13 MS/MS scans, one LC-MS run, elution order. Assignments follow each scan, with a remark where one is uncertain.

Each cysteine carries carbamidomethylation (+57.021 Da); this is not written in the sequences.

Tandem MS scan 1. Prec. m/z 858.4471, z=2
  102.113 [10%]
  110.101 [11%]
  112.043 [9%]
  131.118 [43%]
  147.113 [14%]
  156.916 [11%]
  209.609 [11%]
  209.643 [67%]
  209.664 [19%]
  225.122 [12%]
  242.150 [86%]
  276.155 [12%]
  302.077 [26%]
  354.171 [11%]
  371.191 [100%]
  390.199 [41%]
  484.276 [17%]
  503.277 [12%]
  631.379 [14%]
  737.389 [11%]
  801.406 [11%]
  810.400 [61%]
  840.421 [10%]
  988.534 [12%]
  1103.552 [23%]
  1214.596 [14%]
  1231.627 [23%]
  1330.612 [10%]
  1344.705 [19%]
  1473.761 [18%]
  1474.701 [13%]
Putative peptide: LQEIQDDLEKINEK selected as M+1
Match confidence: secure, 99%
PTMs: none
Monoisotopic mass: 1713.8785 Da
Explained peaks:
  102.113 [10%] [?]
  110.101 [11%] [?]
  112.043 [9%] [?]
  131.118 [43%] [?]
  147.113 [14%] [y1]
  156.916 [11%] [?]
  209.609 [11%] [?]
  209.643 [67%] [?]
  209.664 [19%] [?]
  225.122 [12%] [b2-NH3]
  242.150 [86%] [b2]
  276.155 [12%] [y2]
  302.077 [26%] [?]
  354.171 [11%] [b3-NH3]
  371.191 [100%] [b3]
  390.199 [41%] [y3]
  484.276 [17%] [b4]
  503.277 [12%] [y4]
  631.379 [14%] [y5]
  737.389 [11%] [y12²⁺]
  801.406 [11%] [y13²⁺]
  810.400 [61%] [?]
  840.421 [10%] [?]
  988.534 [12%] [y8]
  1103.552 [23%] [y9]
  1214.596 [14%] [y10-NH3]
  1231.627 [23%] [y10]
  1330.612 [10%] [?]
  1344.705 [19%] [y11]
  1473.761 [18%] [y12]
  1474.701 [13%] [?]

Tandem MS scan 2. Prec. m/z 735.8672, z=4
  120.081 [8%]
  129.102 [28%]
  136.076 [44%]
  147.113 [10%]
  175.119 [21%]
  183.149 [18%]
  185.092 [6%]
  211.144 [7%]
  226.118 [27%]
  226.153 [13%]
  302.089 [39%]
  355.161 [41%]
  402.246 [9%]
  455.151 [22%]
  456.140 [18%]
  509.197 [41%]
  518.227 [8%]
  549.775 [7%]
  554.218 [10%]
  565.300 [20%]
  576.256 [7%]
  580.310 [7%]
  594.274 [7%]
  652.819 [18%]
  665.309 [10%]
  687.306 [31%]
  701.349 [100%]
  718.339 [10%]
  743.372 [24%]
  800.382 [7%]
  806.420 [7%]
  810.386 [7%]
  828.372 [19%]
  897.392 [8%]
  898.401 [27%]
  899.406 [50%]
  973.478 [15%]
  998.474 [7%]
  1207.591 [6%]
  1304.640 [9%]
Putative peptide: ETPKPEQYPQEPLPPPEDSDEIFKK selected as M+2
Match confidence: probable, 90%
PTMs: none
Monoisotopic mass: 2937.4284 Da
Explained peaks:
  120.081 [8%] [imm. F]
  129.102 [28%] [y1-H2O]
  136.076 [44%] [imm. Y]
  147.113 [10%] [y1]
  175.119 [21%] [?]
  183.149 [18%] [?]
  185.092 [6%] [?]
  211.144 [7%] [?]
  226.118 [27%] [?]
  226.153 [13%] [?]
  302.089 [39%] [?]
  355.161 [41%] [PEQ internal]
  402.246 [9%] [?]
  455.151 [22%] [?]
  456.140 [18%] [?]
  509.197 [41%] [?]
  518.227 [8%] [PEQY internal]
  549.775 [7%] [?]
  554.218 [10%] [?]
  565.300 [20%] [PQEPL internal]
  576.256 [7%] [?]
  580.310 [7%] [PKPEQ internal]
  594.274 [7%] [?]
  652.819 [18%] [y11²⁺]
  665.309 [10%] [b6-NH3]
  687.306 [31%] [?]
  701.349 [100%] [y12²⁺]
  718.339 [10%] [?]
  743.372 [24%] [PKPEQY internal]
  800.382 [7%] [?]
  806.420 [7%] [y14²⁺]
  810.386 [7%] [b7]
  828.372 [19%] [?]
  897.392 [8%] [?]
  898.401 [27%] [?]
  899.406 [50%] [?]
  973.478 [15%] [b8]
  998.474 [7%] [?]
  1207.591 [6%] [y10]
  1304.640 [9%] [y11]

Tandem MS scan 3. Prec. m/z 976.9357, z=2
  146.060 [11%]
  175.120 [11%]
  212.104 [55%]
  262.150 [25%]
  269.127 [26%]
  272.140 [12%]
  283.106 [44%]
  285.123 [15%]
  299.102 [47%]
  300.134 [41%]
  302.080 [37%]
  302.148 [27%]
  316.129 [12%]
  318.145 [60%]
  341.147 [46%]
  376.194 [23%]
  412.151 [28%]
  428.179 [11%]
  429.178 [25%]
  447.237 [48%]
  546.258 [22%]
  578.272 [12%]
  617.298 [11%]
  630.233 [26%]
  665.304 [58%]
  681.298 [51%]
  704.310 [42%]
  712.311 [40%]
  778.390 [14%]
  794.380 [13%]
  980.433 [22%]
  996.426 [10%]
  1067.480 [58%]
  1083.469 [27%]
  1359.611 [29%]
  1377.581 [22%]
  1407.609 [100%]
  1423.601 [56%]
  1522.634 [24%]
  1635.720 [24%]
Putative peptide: VW[Oxidation]LDPNESSDISM[Oxidation]ANSR
Match confidence: uncertain, 40%
Lower-ranked matches: VW[Oxidation]LDP[Oxidation]NESSDISMANSR [outside chance, 30%]; something else [outside chance, 30%]
Explained peaks (best match):
  146.060 [11%] [?]
  175.120 [11%] [y1]
  212.104 [55%] [?]
  262.150 [25%] [y2]
  269.127 [26%] [?]
  272.140 [12%] [?]
  283.106 [44%] [?]
  285.123 [15%] [?]
  299.102 [47%] [?]
  300.134 [41%] [?]
  302.080 [37%] [?]
  302.148 [27%] [b2]
  316.129 [12%] [?]
  318.145 [60%] [?]
  341.147 [46%] [PNE internal]
  376.194 [23%] [y3]
  412.151 [28%] [?]
  428.179 [11%] [PNES internal]
  429.178 [25%] [?]
  447.237 [48%] [y4]
  546.258 [22%] [?]
  578.272 [12%] [?]
  617.298 [11%] [y6-CH4SO]
  630.233 [26%] [PNESSD internal]
  665.304 [58%] [?]
  681.298 [51%] [y6]
  704.310 [42%] [?]
  712.311 [40%] [y13²⁺]
  778.390 [14%] [?]
  794.380 [13%] [y7]
  980.433 [22%] [?]
  996.426 [10%] [y9]
  1067.480 [58%] [?]
  1083.469 [27%] [y10]
  1359.611 [29%] [b12]
  1377.581 [22%] [?]
  1407.609 [100%] [?]
  1423.601 [56%] [y13]
  1522.634 [24%] [?]
  1635.720 [24%] [?]

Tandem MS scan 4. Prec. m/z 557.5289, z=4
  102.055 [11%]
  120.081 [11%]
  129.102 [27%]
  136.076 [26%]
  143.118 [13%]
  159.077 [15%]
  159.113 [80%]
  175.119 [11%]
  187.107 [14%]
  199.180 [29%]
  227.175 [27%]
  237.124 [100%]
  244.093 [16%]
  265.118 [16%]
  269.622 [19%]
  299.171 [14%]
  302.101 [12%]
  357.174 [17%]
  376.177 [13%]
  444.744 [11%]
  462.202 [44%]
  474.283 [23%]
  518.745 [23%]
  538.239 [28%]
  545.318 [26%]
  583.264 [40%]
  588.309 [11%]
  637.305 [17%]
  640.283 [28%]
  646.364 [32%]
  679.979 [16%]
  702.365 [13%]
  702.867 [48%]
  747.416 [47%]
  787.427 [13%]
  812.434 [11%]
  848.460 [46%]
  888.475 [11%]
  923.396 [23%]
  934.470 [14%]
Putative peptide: RHDEVNGDLENVTTTALWR selected as M+1
Match confidence: secure, 99%
PTMs: none
Monoisotopic mass: 2225.0825 Da
Explained peaks:
  102.055 [11%] [imm. E]
  120.081 [11%] [?]
  129.102 [27%] [?]
  136.076 [26%] [?]
  143.118 [13%] [?]
  159.077 [15%] [?]
  159.113 [80%] [?]
  175.119 [11%] [y1]
  187.107 [14%] [?]
  199.180 [29%] [?]
  227.175 [27%] [?]
  237.124 [100%] [?]
  244.093 [16%] [EN internal]
  265.118 [16%] [?]
  269.622 [19%] [b4²⁺]
  299.171 [14%] [?]
  302.101 [12%] [?]
  357.174 [17%] [?]
  376.177 [13%] [b6²⁺]
  444.744 [11%] [?]
  462.202 [44%] [b8²⁺]
  474.283 [23%] [y3]
  518.745 [23%] [b9²⁺]
  538.239 [28%] [b4]
  545.318 [26%] [y4]
  583.264 [40%] [b10²⁺]
  588.309 [11%] [?]
  637.305 [17%] [b5]
  640.283 [28%] [b11²⁺]
  646.364 [32%] [y5]
  679.979 [16%] [?]
  702.365 [13%] [?]
  702.867 [48%] [?]
  747.416 [47%] [y6]
  787.427 [13%] [?]
  812.434 [11%] [?]
  848.460 [46%] [y7]
  888.475 [11%] [?]
  923.396 [23%] [b8]
  934.470 [14%] [?]

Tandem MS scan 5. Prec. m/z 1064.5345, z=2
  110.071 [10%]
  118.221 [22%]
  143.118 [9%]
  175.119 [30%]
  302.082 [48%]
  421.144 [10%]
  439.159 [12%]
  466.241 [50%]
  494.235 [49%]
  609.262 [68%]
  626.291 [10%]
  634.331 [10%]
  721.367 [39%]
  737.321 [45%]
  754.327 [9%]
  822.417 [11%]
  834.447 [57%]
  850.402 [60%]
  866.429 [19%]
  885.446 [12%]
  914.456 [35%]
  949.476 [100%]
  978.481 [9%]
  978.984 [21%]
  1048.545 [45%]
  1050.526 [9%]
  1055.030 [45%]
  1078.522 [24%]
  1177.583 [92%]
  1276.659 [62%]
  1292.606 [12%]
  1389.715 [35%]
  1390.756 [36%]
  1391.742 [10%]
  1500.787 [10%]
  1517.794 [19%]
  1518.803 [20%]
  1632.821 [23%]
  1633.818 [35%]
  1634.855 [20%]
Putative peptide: AVEGHDQLVEVDLSTNMIR selected as M+2
Match confidence: secure, 99%
PTMs: none
Monoisotopic mass: 2125.0474 Da
Explained peaks:
  110.071 [10%] [imm. H]
  118.221 [22%] [?]
  143.118 [9%] [a2]
  175.119 [30%] [y1]
  302.082 [48%] [?]
  421.144 [10%] [?]
  439.159 [12%] [EGHD internal]
  466.241 [50%] [b9-H2O²⁺]
  494.235 [49%] [b5]
  609.262 [68%] [b6]
  626.291 [10%] [?]
  634.331 [10%] [y5]
  721.367 [39%] [y6]
  737.321 [45%] [b7]
  754.327 [9%] [?]
  822.417 [11%] [?]
  834.447 [57%] [y7]
  850.402 [60%] [b8]
  866.429 [19%] [?]
  885.446 [12%] [y15²⁺]
  914.456 [35%] [?]
  949.476 [100%] [b9]
  978.481 [9%] [y17²⁺]
  978.984 [21%] [y17²⁺ M+1]
  1048.545 [45%] [y9]
  1050.526 [9%] [a10]
  1055.030 [45%] [p-NH3²⁺]
  1078.522 [24%] [b10]
  1177.583 [92%] [b11]
  1276.659 [62%] [y11]
  1292.606 [12%] [b12]
  1389.715 [35%] [?]
  1390.756 [36%] [?]
  1391.742 [10%] [?]
  1500.787 [10%] [y13-NH3]
  1517.794 [19%] [y13]
  1518.803 [20%] [y13 M+1]
  1632.821 [23%] [y14]
  1633.818 [35%] [y14 M+1]
  1634.855 [20%] [?]

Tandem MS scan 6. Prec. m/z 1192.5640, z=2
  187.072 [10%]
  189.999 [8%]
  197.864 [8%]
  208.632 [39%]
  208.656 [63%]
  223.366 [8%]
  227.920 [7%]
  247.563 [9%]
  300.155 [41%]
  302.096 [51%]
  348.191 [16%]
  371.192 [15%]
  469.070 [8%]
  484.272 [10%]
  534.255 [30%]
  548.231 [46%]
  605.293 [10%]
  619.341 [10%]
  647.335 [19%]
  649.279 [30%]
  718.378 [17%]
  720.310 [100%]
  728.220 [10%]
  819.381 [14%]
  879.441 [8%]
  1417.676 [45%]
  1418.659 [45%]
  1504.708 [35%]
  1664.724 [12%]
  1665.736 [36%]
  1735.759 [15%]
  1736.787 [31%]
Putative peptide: GELYALACSPTDATLVATGGGDDK selected as M+2
Match confidence: probable, 90%
PTMs: only the fixed ones
Monoisotopic mass: 2381.1057 Da
Explained peaks:
  187.072 [10%] [b2]
  189.999 [8%] [?]
  197.864 [8%] [?]
  208.632 [39%] [?]
  208.656 [63%] [?]
  223.366 [8%] [?]
  227.920 [7%] [?]
  247.563 [9%] [?]
  300.155 [41%] [b3]
  302.096 [51%] [?]
  348.191 [16%] [LYA internal]
  371.192 [15%] [?]
  469.070 [8%] [?]
  484.272 [10%] [?]
  534.255 [30%] [b5]
  548.231 [46%] [y6]
  605.293 [10%] [?]
  619.341 [10%] [a6]
  647.335 [19%] [b6]
  649.279 [30%] [y7]
  718.378 [17%] [b7]
  720.310 [100%] [y8]
  728.220 [10%] [?]
  819.381 [14%] [y9]
  879.441 [8%] [?]
  1417.676 [45%] [y15]
  1418.659 [45%] [?]
  1504.708 [35%] [y16]
  1664.724 [12%] [y17]
  1665.736 [36%] [y17 M+1]
  1735.759 [15%] [y18]
  1736.787 [31%] [?]

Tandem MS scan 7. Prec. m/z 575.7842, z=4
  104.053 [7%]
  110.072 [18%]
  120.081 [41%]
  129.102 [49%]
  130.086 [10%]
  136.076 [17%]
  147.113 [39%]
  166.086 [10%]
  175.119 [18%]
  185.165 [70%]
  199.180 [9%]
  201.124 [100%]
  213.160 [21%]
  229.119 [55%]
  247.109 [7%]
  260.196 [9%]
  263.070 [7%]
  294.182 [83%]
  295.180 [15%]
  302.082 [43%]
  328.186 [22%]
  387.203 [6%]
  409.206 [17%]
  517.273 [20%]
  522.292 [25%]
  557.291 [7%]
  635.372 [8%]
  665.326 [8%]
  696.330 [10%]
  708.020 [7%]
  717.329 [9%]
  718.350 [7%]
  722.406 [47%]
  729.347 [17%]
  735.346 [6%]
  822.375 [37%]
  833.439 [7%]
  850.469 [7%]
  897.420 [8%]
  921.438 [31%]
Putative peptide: IVMDEEKDKDM[Oxidation]VQSLLDFK selected as M+1
Match confidence: uncertain, 60%
Lower-ranked matches: IVM[Oxidation]DEEKDKDMVQSLLDFK selected as M+1 [uncertain, 40%]
Explained peaks (best match):
  104.053 [7%] [imm. M]
  110.072 [18%] [?]
  120.081 [41%] [imm. F]
  129.102 [49%] [y1-H2O]
  130.086 [10%] [y1-NH3]
  136.076 [17%] [?]
  147.113 [39%] [y1]
  166.086 [10%] [?]
  175.119 [18%] [?]
  185.165 [70%] [a2]
  199.180 [9%] [?]
  201.124 [100%] [SL internal]
  213.160 [21%] [b2]
  229.119 [55%] [LD internal]
  247.109 [7%] [M[Oxidation]V internal]
  260.196 [9%] [?]
  263.070 [7%] [DM[Oxidation] internal]
  294.182 [83%] [y2]
  295.180 [15%] [?]
  302.082 [43%] [?]
  328.186 [22%] [?]
  387.203 [6%] [?]
  409.206 [17%] [y3]
  517.273 [20%] [?]
  522.292 [25%] [y4]
  557.291 [7%] [?]
  635.372 [8%] [y5]
  665.326 [8%] [?]
  696.330 [10%] [y17³⁺]
  708.020 [7%] [?]
  717.329 [9%] [?]
  718.350 [7%] [b18³⁺]
  722.406 [47%] [y6]
  729.347 [17%] [y18³⁺]
  735.346 [6%] [?]
  822.375 [37%] [?]
  833.439 [7%] [y7-NH3]
  850.469 [7%] [y7]
  897.420 [8%] [?]
  921.438 [31%] [?]

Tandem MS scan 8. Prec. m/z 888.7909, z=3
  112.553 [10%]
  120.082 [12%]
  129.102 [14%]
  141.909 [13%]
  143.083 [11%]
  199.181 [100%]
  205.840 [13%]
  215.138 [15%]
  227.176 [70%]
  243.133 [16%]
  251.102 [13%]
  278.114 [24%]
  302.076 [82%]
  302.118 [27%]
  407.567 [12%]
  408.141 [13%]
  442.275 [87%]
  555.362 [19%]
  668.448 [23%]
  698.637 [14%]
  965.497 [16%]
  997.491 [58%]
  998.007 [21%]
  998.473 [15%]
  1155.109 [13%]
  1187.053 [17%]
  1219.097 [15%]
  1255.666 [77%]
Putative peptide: ILEGSGIGNEEYETM[Oxidation]KDILLPLGR selected as M+1
Match confidence: uncertain, 60%
Lower-ranked matches: something else [uncertain, 40%]
Explained peaks:
  112.553 [10%] [?]
  120.082 [12%] [?]
  129.102 [14%] [?]
  141.909 [13%] [?]
  143.083 [11%] [?]
  199.181 [100%] [a2]
  205.840 [13%] [?]
  215.138 [15%] [LE-CO internal]
  227.176 [70%] [b2]
  243.133 [16%] [LE internal]
  251.102 [13%] [?]
  278.114 [24%] [?]
  302.076 [82%] [?]
  302.118 [27%] [?]
  407.567 [12%] [?]
  408.141 [13%] [?]
  442.275 [87%] [y4]
  555.362 [19%] [y5]
  668.448 [23%] [y6]
  698.637 [14%] [?]
  965.497 [16%] [y17-CH4SO²⁺]
  997.491 [58%] [y17²⁺]
  998.007 [21%] [?]
  998.473 [15%] [b18²⁺]
  1155.109 [13%] [?]
  1187.053 [17%] [?]
  1219.097 [15%] [y22²⁺]
  1255.666 [77%] [?]

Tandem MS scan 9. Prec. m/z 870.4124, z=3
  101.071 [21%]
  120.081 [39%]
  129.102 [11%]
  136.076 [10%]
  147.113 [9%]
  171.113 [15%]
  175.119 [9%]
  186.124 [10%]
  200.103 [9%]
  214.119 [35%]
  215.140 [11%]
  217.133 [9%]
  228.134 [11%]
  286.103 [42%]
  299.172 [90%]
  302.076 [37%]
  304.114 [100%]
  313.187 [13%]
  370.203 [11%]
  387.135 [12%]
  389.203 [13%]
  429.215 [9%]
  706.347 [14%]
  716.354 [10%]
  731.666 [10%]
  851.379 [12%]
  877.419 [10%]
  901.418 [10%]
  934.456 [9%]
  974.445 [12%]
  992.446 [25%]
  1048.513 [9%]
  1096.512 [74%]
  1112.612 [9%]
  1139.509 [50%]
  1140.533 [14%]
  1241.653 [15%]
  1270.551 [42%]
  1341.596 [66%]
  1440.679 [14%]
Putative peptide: TSDLPFFVNSNEWHLDTSAGASGR selected as M+1
Match confidence: probable, 90%
PTMs: none
Monoisotopic mass: 2607.1990 Da
Explained peaks:
  101.071 [21%] [?]
  120.081 [39%] [imm. F]
  129.102 [11%] [?]
  136.076 [10%] [?]
  147.113 [9%] [?]
  171.113 [15%] [?]
  175.119 [9%] [y1]
  186.124 [10%] [?]
  200.103 [9%] [AGA internal]
  214.119 [35%] [?]
  215.140 [11%] [?]
  217.133 [9%] [?]
  228.134 [11%] [?]
  286.103 [42%] [b3-H2O]
  299.172 [90%] [?]
  302.076 [37%] [?]
  304.114 [100%] [b3]
  313.187 [13%] [?]
  370.203 [11%] [?]
  387.135 [12%] [?]
  389.203 [13%] [?]
  429.215 [9%] [y5-H2O]
  706.347 [14%] [y8]
  716.354 [10%] [?]
  731.666 [10%] [?]
  851.379 [12%] [y16²⁺]
  877.419 [10%] [?]
  901.418 [10%] [?]
  934.456 [9%] [y10]
  974.445 [12%] [y18²⁺]
  992.446 [25%] [?]
  1048.513 [9%] [?]
  1096.512 [74%] [y20²⁺]
  1112.612 [9%] [?]
  1139.509 [50%] [?]
  1140.533 [14%] [?]
  1241.653 [15%] [?]
  1270.551 [42%] [?]
  1341.596 [66%] [?]
  1440.679 [14%] [?]

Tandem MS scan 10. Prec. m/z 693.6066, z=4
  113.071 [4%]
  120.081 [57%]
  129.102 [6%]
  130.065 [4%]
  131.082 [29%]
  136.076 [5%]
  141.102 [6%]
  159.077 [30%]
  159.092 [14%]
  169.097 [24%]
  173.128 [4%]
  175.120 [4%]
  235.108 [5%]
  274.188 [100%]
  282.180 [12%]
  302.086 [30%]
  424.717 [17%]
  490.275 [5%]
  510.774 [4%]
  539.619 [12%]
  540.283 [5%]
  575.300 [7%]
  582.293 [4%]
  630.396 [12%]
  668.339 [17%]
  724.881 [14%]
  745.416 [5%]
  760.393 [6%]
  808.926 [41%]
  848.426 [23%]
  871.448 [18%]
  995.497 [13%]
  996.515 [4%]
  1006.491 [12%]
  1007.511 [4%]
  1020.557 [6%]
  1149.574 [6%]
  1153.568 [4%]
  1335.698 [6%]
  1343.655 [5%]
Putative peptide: ASPALHASGVDFPALWEFQDKLDVR selected as M+2
Match confidence: secure, 99%
PTMs: none
Monoisotopic mass: 2768.3922 Da
Explained peaks:
  113.071 [4%] [?]
  120.081 [57%] [imm. F]
  129.102 [6%] [?]
  130.065 [4%] [?]
  131.082 [29%] [a2]
  136.076 [5%] [?]
  141.102 [6%] [PA-CO internal]
  159.077 [30%] [b2]
  159.092 [14%] [imm. W]
  169.097 [24%] [PA internal]
  173.128 [4%] [?]
  175.120 [4%] [y1]
  235.108 [5%] [?]
  274.188 [100%] [y2]
  282.180 [12%] [PAL internal]
  302.086 [30%] [?]
  424.717 [17%] [?]
  490.275 [5%] [PALHA internal]
  510.774 [4%] [y8²⁺]
  539.619 [12%] [y13³⁺]
  540.283 [5%] [?]
  575.300 [7%] [y9²⁺]
  582.293 [4%] [?]
  630.396 [12%] [y5]
  668.339 [17%] [y10²⁺]
  724.881 [14%] [y11²⁺]
  745.416 [5%] [y6]
  760.393 [6%] [y12²⁺]
  808.926 [41%] [y13²⁺]
  848.426 [23%] [?]
  871.448 [18%] [?]
  995.497 [13%] [?]
  996.515 [4%] [?]
  1006.491 [12%] [b11]
  1007.511 [4%] [?]
  1020.557 [6%] [y8]
  1149.574 [6%] [y9]
  1153.568 [4%] [b12]
  1335.698 [6%] [?]
  1343.655 [5%] [?]

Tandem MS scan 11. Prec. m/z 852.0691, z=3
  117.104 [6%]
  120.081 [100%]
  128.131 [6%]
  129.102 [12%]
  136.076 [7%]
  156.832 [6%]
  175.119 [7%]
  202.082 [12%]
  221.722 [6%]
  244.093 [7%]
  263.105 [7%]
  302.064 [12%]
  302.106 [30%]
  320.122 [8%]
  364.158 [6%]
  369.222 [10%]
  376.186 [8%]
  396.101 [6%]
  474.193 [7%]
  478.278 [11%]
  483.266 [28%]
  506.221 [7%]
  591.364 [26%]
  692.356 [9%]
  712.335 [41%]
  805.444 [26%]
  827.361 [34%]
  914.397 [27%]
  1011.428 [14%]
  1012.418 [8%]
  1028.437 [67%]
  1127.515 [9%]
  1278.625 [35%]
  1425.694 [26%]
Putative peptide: KSLTDFLTEAGDFVNSDGGDGGPPR selected as M+2
Match confidence: probable, 90%
PTMs: none
Monoisotopic mass: 2551.1827 Da
Explained peaks:
  117.104 [6%] [?]
  120.081 [100%] [imm. F]
  128.131 [6%] [?]
  129.102 [12%] [?]
  136.076 [7%] [?]
  156.832 [6%] [?]
  175.119 [7%] [y1]
  202.082 [12%] [NS internal]
  221.722 [6%] [?]
  244.093 [7%] [AGD internal]
  263.105 [7%] [?]
  302.064 [12%] [?]
  302.106 [30%] [?]
  320.122 [8%] [GDF internal]
  364.158 [6%] [?]
  369.222 [10%] [y3]
  376.186 [8%] [DFL internal]
  396.101 [6%] [?]
  474.193 [7%] [?]
  478.278 [11%] [?]
  483.266 [28%] [y5]
  506.221 [7%] [?]
  591.364 [26%] [?]
  692.356 [9%] [b6]
  712.335 [41%] [y8]
  805.444 [26%] [b7]
  827.361 [34%] [y9]
  914.397 [27%] [y10]
  1011.428 [14%] [y11-NH3]
  1012.418 [8%] [?]
  1028.437 [67%] [y11]
  1127.515 [9%] [y12]
  1278.625 [35%] [b12]
  1425.694 [26%] [b13]

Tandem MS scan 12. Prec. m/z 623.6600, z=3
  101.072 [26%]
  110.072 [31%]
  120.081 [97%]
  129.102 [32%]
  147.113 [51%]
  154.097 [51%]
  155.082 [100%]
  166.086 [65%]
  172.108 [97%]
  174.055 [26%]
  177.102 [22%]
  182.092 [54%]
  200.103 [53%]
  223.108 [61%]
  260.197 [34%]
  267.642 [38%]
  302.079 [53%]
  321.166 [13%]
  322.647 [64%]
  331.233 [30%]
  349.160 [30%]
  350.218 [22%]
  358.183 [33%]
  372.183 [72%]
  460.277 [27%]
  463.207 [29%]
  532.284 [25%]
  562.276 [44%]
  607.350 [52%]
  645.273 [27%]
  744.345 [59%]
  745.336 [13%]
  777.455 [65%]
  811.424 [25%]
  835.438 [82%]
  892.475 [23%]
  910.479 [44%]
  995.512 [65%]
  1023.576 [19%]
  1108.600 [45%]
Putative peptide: QAPGGHNVIW[Dioxidation]GLFEALK
Match confidence: probable, 90%
PTMs: dioxidation on W10
Monoisotopic mass: 1867.9581 Da
Precursor mass error: +0.0 ppm
Explained peaks:
  101.072 [26%] [a1]
  110.072 [31%] [imm. H]
  120.081 [97%] [imm. F]
  129.102 [32%] [y1-H2O]
  147.113 [51%] [y1]
  154.097 [51%] [?]
  155.082 [100%] [PG internal]
  166.086 [65%] [?]
  172.108 [97%] [a2]
  174.055 [26%] [?]
  177.102 [22%] [?]
  182.092 [54%] [b2-H2O]
  200.103 [53%] [b2]
  223.108 [61%] [?]
  260.197 [34%] [y2]
  267.642 [38%] [?]
  302.079 [53%] [?]
  321.166 [13%] [?]
  322.647 [64%] [b7-H2O²⁺]
  331.233 [30%] [y3]
  349.160 [30%] [PGGH internal]
  350.218 [22%] [?]
  358.183 [33%] [?]
  372.183 [72%] [b8-H2O²⁺]
  460.277 [27%] [y4]
  463.207 [29%] [PGGHN internal]
  532.284 [25%] [?]
  562.276 [44%] [PGGHNV internal]
  607.350 [52%] [y5]
  645.273 [27%] [b7-NH3]
  744.345 [59%] [b8-NH3]
  745.336 [13%] [?]
  777.455 [65%] [y7]
  811.424 [25%] [?]
  835.438 [82%] [y15²⁺]
  892.475 [23%] [?]
  910.479 [44%] [?]
  995.512 [65%] [y8]
  1023.576 [19%] [?]
  1108.600 [45%] [y9]

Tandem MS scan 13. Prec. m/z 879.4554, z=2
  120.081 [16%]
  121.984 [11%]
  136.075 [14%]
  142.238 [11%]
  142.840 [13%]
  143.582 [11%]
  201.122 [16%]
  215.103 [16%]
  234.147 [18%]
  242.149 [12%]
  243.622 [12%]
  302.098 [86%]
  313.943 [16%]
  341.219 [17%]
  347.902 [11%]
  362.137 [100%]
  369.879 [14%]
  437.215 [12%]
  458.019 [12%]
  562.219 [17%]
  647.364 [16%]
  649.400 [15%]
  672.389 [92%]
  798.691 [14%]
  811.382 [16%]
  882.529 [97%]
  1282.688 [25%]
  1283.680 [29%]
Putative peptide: DVM[Oxidation]LGEDVPLPLDISK selected as M+1
Match confidence: probable, 90%
PTMs: oxidation on M3
Monoisotopic mass: 1755.8965 Da
Explained peaks:
  120.081 [16%] [?]
  121.984 [11%] [?]
  136.075 [14%] [?]
  142.238 [11%] [?]
  142.840 [13%] [?]
  143.582 [11%] [?]
  201.122 [16%] [IS internal]
  215.103 [16%] [b2]
  234.147 [18%] [y2]
  242.149 [12%] [?]
  243.622 [12%] [?]
  302.098 [86%] [GED internal]
  313.943 [16%] [?]
  341.219 [17%] [?]
  347.902 [11%] [?]
  362.137 [100%] [b3]
  369.879 [14%] [?]
  437.215 [12%] [?]
  458.019 [12%] [?]
  562.219 [17%] [?]
  647.364 [16%] [?]
  649.400 [15%] [?]
  672.389 [92%] [y6]
  798.691 [14%] [?]
  811.382 [16%] [b8-CH4SO]
  882.529 [97%] [y8]
  1282.688 [25%] [y12]
  1283.680 [29%] [y12 M+1]

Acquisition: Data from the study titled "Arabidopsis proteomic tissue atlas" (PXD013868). The sample was taken from Arabidopsis thaliana. The sample: strain: Columbia-0; genotype: wild type. Digestion was done with trypsin. Mass spectrometer Q Exactive HF, fragmentation HCD.